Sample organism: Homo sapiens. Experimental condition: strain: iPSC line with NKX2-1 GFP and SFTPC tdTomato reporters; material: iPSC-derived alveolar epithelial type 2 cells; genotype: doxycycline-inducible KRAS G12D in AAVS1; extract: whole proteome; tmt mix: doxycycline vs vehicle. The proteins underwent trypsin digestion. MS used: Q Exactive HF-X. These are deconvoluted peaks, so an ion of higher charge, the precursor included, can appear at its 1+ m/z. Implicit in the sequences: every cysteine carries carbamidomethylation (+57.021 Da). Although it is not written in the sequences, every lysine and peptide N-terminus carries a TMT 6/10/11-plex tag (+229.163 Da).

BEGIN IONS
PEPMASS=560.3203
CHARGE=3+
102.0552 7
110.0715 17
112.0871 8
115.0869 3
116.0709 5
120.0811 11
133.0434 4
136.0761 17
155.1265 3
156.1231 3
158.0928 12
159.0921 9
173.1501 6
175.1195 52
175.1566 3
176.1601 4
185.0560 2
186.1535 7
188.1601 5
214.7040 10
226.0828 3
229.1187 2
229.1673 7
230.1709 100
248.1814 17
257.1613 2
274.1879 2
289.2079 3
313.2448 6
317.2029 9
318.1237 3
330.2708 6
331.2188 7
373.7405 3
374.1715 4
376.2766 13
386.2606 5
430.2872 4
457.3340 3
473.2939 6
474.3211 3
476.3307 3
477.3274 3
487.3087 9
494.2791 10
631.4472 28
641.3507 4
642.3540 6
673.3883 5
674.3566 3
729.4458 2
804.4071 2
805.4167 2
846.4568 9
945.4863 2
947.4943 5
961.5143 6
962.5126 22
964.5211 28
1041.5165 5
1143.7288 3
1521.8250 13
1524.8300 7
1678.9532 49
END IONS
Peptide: SLGWLKSNCR, secure
Molecular formula: C68[13C]8H125N19[15N]2O19S
Precursor mass error: +0.0 ppm
Taxon: Homo sapiens
Assigned peaks:
imm(R-NH3) 112.09
imm(C(cam)) 133.04
y1-NH3 158.09
imm(W) 159.09
y1 175.12
intact tag 230.17
a1 289.21
b1 317.20
y2-NH3 318.12
b2 430.29
b3 487.31
b4 673.39
b6 1143.73
parent 1678.95